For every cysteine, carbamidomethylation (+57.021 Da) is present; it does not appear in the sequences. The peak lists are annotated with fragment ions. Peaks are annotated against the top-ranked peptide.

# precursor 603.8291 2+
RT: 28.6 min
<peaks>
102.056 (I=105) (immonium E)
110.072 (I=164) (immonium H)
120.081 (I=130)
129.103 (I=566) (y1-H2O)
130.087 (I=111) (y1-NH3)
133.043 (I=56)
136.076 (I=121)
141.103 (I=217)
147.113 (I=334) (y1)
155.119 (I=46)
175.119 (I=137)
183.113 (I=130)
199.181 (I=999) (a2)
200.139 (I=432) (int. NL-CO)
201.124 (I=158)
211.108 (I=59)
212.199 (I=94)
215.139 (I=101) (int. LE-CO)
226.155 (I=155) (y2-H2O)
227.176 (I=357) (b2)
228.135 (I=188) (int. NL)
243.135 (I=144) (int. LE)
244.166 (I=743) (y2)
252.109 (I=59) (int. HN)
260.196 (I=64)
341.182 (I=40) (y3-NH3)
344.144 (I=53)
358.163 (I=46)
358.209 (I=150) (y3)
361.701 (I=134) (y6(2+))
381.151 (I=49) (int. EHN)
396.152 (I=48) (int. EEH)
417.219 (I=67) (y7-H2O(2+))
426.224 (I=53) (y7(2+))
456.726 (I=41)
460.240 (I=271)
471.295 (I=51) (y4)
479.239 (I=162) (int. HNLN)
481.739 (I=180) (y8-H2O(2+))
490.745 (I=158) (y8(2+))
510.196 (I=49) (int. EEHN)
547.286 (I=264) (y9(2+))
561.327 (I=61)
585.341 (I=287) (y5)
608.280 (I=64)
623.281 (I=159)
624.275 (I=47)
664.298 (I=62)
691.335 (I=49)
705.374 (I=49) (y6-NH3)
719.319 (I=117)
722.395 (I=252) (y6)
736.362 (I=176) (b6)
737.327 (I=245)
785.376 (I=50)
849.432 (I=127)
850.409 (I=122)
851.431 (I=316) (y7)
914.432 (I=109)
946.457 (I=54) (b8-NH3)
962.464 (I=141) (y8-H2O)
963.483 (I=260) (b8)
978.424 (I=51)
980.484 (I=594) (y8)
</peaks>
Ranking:
  LLEEHNLNPK | confident, 99%
Molecular formula: C53H87N15O17; Cleavages seen: 9 of 9; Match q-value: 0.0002; Protein match: Hydrolase, metallo-beta-lactamase superfamily (CD630_18020, Q187B1); Precursor neutral mass: 1205.644 Da; Order taken from the database: none

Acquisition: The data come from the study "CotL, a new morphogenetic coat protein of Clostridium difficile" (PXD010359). Species of origin: Clostridioides difficile 630. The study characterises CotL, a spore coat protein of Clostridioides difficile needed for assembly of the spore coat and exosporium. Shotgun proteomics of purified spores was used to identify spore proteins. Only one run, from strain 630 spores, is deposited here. Experimental condition: strain: 630; material: spores; extract: total spore proteins, urea 8 M. Digest: trypsin. How were the spectra acquired? On Q Exactive HF, using HCD.